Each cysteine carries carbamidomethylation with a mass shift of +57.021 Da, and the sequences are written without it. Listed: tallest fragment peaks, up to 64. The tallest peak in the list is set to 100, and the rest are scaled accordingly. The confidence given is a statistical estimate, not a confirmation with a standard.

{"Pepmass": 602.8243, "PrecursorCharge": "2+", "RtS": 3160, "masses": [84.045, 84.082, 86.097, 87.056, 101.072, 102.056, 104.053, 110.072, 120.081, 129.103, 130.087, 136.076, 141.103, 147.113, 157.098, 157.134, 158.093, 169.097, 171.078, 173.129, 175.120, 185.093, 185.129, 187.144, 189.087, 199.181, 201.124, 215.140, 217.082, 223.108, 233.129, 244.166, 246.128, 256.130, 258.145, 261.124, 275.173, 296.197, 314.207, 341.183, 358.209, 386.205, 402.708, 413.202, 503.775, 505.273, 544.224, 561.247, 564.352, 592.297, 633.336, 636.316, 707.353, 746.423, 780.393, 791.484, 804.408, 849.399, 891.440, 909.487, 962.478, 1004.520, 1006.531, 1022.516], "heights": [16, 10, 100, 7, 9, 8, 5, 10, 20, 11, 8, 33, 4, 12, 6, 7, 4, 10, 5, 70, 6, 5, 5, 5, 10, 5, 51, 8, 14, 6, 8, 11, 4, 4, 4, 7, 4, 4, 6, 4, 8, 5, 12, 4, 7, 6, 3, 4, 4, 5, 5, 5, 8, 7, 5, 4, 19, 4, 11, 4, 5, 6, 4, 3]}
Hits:
#1 SLLSPAMFNPK (0.99)
Modified residues: none; Matched intensity: 64%; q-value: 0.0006; Neutral mass: 1203.634 Da; Termini: one end was not made by the enzyme
Peaks accounted for:
86.097,immonium L/I
173.129,a2
201.124,b2
120.081,immonium F
804.408,y7
402.708,y7^2+
147.113,y1
891.440,y8
129.103,y1-H2O
244.166,y2
84.082,immonium K-NH3
169.097,internal PA
358.209,y3
707.353,y6
130.087,y1-NH3
87.056,immonium N
1004.520,y9
314.207,b3
157.098,internal SP-CO
505.273,y4
636.316,y5
104.053,immonium M
185.093,internal SP
141.103,internal PA-CO
341.183,y3-NH3
561.247,internal PAMFN
296.197,b3-H2O
256.130,internal SPA

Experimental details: enzyme=trypsin. Note that fragmentation was by HCD.